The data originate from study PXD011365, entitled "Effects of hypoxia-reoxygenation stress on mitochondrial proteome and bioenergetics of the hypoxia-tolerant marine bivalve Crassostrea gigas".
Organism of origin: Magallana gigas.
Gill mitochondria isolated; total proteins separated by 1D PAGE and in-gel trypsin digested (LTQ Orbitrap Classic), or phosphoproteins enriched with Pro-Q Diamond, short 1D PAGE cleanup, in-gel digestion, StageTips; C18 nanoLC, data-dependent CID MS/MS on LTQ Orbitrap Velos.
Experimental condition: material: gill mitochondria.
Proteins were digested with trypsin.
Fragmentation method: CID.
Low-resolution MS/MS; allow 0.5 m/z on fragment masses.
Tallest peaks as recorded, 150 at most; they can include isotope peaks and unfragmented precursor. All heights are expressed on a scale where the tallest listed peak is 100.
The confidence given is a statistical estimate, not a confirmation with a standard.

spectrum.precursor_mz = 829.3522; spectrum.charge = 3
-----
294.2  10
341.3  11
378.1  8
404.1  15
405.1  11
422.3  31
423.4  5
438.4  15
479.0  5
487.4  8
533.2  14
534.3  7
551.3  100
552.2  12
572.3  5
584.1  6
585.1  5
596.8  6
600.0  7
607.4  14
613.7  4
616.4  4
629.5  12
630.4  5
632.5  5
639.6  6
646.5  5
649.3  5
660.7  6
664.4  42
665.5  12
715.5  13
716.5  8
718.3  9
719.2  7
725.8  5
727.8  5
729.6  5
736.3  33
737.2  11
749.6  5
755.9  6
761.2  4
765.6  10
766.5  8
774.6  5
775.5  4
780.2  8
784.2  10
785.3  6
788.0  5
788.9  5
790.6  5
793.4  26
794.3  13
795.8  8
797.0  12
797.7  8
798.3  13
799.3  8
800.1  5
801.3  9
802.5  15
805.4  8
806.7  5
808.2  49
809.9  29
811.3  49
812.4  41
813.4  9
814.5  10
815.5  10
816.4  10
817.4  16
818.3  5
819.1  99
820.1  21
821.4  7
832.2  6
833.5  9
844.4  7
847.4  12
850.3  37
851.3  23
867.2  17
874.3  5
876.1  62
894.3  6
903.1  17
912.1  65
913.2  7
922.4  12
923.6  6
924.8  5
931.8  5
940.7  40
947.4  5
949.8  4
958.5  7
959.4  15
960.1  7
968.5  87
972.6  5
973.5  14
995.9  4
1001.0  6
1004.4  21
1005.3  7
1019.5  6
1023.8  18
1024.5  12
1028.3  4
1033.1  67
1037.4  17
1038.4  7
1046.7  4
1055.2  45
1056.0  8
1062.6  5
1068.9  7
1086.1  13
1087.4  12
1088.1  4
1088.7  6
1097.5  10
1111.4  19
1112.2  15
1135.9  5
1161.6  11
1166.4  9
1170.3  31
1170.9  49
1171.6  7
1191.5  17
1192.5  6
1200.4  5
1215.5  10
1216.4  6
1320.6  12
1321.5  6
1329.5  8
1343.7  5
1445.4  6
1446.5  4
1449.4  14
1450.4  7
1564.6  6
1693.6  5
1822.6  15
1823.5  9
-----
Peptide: TYLTQENPDEEEDEEIEQM[+15.9949]K (99%)
Modifications: oxidation on M19
Elemental formula: C102H156N24O46S
Precursor mass error: +0.9 ppm
Bonds covered: 18 of 19
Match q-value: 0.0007
Neutral mass: 2485.035 Da
Peak identities: y2 294.2, y3 422.3, y4 551.3, y5 664.4, y6 793.4, y7 922.4, y8 1037.4, y9 1166.4, y13++ 819.1, y14++ 876.1, y15++ 940.7, y16++ 1004.4, y17++ 1055.2, y18++ 1111.4, b3 378.1, b5 607.4, b6 736.3, b7 850.3, b8 947.4, b9 1062.6, b10 1191.5, b11 1320.6, b13 1564.6, b14++ 847.4, b15 1822.6, b15++ 912.1, b16++ 968.5, b17++ 1033.1, b19++ 1170.9, y3-H2O 404.1, y4-H2O 533.2, y8-H2O 1019.5, y13-H2O++ 809.9, b6-H2O 718.3, b7-NH3 833.5, b15-H2O++ 903.1, b19-H2O++ 1161.6, y3 M+1 423.4, y4 M+1 552.2, y5 M+1 665.5, b6 M+1 737.2, y6 M+1 794.3, b7 M+1 851.3, y7 M+1 923.6, y8 M+1 1038.4, b10 M+1 1192.5, b11 M+1 1321.5, b15 M+1 1823.5